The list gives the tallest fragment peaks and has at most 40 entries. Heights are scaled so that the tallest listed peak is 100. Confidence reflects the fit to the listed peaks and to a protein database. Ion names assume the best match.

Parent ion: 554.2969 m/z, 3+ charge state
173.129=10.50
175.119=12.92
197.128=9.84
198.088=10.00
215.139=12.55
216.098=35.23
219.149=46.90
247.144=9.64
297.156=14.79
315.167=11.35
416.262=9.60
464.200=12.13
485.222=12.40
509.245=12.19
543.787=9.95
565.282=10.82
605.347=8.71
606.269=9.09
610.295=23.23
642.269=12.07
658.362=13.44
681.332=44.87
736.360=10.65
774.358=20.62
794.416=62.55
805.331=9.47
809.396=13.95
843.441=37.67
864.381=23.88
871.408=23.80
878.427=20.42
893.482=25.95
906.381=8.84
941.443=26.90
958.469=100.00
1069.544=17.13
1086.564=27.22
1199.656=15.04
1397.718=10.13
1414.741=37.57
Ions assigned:
175.119 → y1
416.262 → y3
658.362 → y5
843.441 → y7
958.469 → y8
1086.564 → y9
543.787 → y9(2+)
1199.656 → y10
1414.741 → y12
247.144 → b2
941.443 → y8-NH3
1069.544 → y9-NH3
1397.718 → y12-NH3
219.149 → a2
198.088 → int(TN-H2O)
216.098 → int(TN)
297.156 → int(VTN-H2O)
315.167 → int(VTN)
Assignment: FVTNLKN(+0.98)GQNQIQR
Posterior probability: 99%
Other candidates: none found
PTMs: deamidation on N7 | Calculated monoisotopic mass: 1659.8693 Da | Explained intensity: 53% | Bond coverage: 8 of 13 | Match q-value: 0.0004

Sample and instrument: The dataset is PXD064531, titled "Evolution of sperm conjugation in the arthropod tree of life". Spermatostyles microdissected from seminal vesicles, sperm removed, solubilised in Laemmli buffer, separated by SDS-PAGE into 4 slices, in-gel trypsin digestion; nanoLC C18 90 min gradient on Orbitrap Fusion Lumos, data-dependent top-20 CID MS/MS. Sample conditions: organism: Cuerna striata; material: spermatostyles (pooled from several males); extract: SDS-PAGE gel slice, in-gel tryptic digest; fraction: gel slice 2. Digestion enzyme: trypsin. Tandem mass spectra were obtained on Orbitrap Fusion Lumos.